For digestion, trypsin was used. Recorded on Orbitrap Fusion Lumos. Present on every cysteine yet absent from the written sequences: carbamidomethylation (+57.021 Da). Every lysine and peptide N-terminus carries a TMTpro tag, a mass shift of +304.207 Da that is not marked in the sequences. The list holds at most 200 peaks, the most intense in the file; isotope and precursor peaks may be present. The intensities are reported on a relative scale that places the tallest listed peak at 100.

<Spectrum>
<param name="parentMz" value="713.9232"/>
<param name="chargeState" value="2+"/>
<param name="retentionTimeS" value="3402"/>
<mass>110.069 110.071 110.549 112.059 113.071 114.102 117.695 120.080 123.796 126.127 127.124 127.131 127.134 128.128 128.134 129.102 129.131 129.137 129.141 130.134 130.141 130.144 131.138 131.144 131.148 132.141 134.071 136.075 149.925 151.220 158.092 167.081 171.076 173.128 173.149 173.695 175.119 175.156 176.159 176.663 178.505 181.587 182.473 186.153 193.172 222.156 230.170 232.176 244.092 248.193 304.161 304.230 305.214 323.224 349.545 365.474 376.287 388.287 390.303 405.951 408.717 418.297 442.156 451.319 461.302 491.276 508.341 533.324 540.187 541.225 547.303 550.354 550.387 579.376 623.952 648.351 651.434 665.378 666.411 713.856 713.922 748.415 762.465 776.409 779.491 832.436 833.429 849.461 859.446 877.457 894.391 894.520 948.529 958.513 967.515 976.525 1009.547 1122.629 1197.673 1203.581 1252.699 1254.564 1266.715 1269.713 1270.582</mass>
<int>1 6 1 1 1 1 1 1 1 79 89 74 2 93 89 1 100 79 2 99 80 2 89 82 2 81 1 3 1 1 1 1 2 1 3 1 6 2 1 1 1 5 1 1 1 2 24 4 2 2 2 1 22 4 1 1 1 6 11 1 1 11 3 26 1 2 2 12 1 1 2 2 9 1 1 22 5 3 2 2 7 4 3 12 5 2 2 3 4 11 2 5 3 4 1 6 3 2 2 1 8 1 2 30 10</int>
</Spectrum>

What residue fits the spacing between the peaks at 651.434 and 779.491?
Between the peaks lies a gap of 128.057, matching glutamine (Q), for which the residue mass is 128.059.

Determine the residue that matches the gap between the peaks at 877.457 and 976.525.
A residue mass of 99.068, that of valine (V), matches the observed gap of 99.068.

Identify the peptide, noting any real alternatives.
IDDQTVK (very high, 99%)

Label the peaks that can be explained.
reporter ion: 126.127
reporter ion: 127.124
reporter ion: 127.131
reporter ion: 127.134
reporter ion: 128.128
reporter ion: 128.134
reporter ion: 129.131
reporter ion: 129.137
reporter ion: 129.141
reporter ion: 130.134
reporter ion: 130.141
reporter ion: 130.144
reporter ion: 131.138
reporter ion: 131.144
reporter ion: 131.148
reporter ion: 132.141
internal-DQ: 244.092
whole tag: 305.214
a1: 390.303
b1: 418.297
y1: 451.319
b2: 533.324
y2: 550.387
b3: 648.351
y3: 651.434
prec++: 713.922
a4: 748.415
y4-NH3: 762.465
b4: 776.409
y4: 779.491
a5: 849.461
b5-H2O: 859.446
b5: 877.457
y5: 894.520
a6: 948.529
b6-H2O: 958.513
b6: 976.525
y6: 1009.547